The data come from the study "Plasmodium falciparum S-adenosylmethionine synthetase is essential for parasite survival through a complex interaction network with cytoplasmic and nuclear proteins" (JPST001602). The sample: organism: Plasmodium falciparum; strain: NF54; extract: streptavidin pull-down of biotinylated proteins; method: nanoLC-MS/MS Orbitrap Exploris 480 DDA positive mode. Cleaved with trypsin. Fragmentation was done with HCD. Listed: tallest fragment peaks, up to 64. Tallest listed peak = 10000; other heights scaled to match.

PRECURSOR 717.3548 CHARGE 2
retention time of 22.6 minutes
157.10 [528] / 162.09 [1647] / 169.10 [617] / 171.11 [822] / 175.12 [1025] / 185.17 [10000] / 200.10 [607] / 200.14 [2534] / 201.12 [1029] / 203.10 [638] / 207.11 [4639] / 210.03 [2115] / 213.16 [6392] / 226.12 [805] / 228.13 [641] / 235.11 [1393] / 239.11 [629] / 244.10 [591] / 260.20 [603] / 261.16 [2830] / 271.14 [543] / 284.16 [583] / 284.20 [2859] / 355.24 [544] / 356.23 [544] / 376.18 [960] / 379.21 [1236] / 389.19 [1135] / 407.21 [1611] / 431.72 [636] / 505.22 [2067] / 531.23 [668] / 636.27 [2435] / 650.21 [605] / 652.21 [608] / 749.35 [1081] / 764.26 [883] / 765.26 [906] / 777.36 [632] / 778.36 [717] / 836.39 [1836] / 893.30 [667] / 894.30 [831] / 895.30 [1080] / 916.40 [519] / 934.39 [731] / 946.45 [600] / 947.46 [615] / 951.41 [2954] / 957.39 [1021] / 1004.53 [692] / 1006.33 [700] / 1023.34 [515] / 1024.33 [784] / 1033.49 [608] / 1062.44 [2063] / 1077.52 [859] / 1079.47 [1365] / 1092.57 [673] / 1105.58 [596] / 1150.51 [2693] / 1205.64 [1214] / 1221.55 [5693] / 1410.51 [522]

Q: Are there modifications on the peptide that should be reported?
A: Negative.

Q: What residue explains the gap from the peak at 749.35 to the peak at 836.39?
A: Gap 87.04: serine (S), residue mass 87.03.

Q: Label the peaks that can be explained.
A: y2 = 261.16 | y3 = 376.18 | y4 = 505.22 | y5 = 636.27 | y6 = 749.35 | y7 = 836.39 | y8 = 951.41 | y9 = 1079.47 | y10 = 1150.51 | y11 = 1221.55 | b2 = 213.16 | b3 = 284.20 | b4 = 355.24 | y8-17 = 934.39 | y9-17 = 1062.44 | y9-18^2 = 531.23 | a2 = 185.17 | VA internal = 171.11 | AQ internal = 200.10 | SL internal = 201.12 | AAQ internal = 271.14

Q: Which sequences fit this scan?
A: {"IVAAQDSLMEDNK": "confident"}